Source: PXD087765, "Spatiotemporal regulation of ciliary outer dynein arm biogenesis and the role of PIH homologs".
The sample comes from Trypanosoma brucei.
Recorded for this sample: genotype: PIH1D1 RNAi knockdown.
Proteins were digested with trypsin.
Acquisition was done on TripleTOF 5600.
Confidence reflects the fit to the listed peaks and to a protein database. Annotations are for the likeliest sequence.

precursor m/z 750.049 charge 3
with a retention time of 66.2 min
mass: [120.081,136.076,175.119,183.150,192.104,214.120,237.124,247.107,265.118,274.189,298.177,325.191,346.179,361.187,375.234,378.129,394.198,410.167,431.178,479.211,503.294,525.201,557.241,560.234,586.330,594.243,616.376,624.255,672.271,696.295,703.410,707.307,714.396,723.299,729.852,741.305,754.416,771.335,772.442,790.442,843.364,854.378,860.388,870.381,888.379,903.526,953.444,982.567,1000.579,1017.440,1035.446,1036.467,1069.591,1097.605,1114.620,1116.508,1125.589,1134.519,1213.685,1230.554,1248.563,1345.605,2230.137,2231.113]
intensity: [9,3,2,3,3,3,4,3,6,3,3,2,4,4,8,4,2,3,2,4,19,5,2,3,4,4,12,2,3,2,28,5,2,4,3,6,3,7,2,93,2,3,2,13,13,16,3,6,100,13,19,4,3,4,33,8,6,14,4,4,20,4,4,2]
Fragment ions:
mz,ion
175.119,y1 +R
274.189,y2 +V
375.234,y3 +T
503.294,y4 +Q
616.376,y5 +L
703.410,y6 +S
790.442,y7 +S
903.526,y8 +L
1000.579,y9 +P
1114.620,y10 +N
1213.685,y11 +V
754.416,y13^2 +FF
265.118,b2 +YT
479.211,b4 +VD
594.243,b5 +D
741.305,b6 +F
888.379,b7 +F
1035.446,b8 +F
1134.519,b9 +V
1248.563,b10 +N
1345.605,b11 +P
982.567,y9-H2O
1097.605,y10-NH3
247.107,b2-H2O
346.179,b3-H2O
723.299,b6-H2O
1017.440,b8-H2O
1116.508,b9-H2O
1230.554,b10-H2O
237.124,a2
860.388,a7
214.120,int. VN
298.177,int. PLS
325.191,int. NPL
361.187,int. FVN
378.129,int. DDF
410.167,int. DFF
431.178,int. TVDD
525.201,int. DDFF
557.241,int. DFFF
120.081,imm. F
136.076,imm. Y
Best candidate: YTVDDFFFVNPLSSLQTVR - 99%
Modifications: none
Elemental formula: C105H154N24O31
Monoisotopic mass: 2247.1212 Da
Bonds covered: 16 of 18
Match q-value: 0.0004
Organism: Trypanosoma brucei
Measured neutral mass: 2247.125 Da